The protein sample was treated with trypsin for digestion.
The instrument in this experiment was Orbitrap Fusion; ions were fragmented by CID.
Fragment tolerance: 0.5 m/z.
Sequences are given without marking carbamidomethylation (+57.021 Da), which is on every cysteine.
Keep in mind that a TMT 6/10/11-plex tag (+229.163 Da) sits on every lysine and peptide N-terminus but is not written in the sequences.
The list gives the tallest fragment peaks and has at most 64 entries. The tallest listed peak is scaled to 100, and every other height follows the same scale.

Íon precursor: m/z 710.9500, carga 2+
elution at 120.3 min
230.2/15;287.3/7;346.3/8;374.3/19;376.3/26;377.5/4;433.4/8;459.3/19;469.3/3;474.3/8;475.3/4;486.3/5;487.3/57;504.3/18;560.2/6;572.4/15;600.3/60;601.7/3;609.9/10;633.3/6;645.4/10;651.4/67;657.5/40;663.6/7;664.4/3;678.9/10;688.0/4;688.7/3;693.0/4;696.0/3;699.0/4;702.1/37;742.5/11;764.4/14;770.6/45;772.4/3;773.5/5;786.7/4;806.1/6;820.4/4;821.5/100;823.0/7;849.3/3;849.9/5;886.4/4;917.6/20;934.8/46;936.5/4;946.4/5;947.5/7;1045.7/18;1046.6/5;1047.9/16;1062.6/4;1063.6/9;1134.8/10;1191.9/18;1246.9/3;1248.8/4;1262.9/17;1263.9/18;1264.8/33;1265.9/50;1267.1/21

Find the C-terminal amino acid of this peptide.
Lysine (K).

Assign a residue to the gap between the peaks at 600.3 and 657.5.
Observed difference: 57.2. Matching residue: glycine (G). Residue mass: 57.0.

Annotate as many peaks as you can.
y1 +K = 376.3 | y2 +Q = 504.3 | y3 +F = 651.4 | y5 +GI = 821.5 | y6 +I = 934.8 | y7 +L = 1047.9 | y8 +S = 1134.8 | b1 +G = 287.3 | b2 +S = 374.3 | b3 +L = 487.3 | b4 +I = 600.3 | b5 +G = 657.5 | b6 +I = 770.6 | b7 +F = 917.6 | b8 +Q = 1045.7 | y2-H2O = 486.3 | b3-H2O = 469.3 | a2 = 346.3 | a3 = 459.3 | a4 = 572.4 | a6 = 742.5 | parent-H2O++ = 702.1 | y1 iso1 = 377.5 | b8 iso1 = 1046.6

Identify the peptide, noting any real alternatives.
GSLIGIFQK (prob. 99%)

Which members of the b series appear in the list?
b1, b2, b3, b4, b5, b6, b7 and b8.

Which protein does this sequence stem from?
Cobalamin synthesis protein P47K (PAPYR_6463, A0ABQ8UME8), residues 916 to 924.

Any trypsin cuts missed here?
Missed sites: 0.

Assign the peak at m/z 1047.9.
It is y7 at m/z 1047.9: the last 7 residues (LIGIFQK), charge 1+.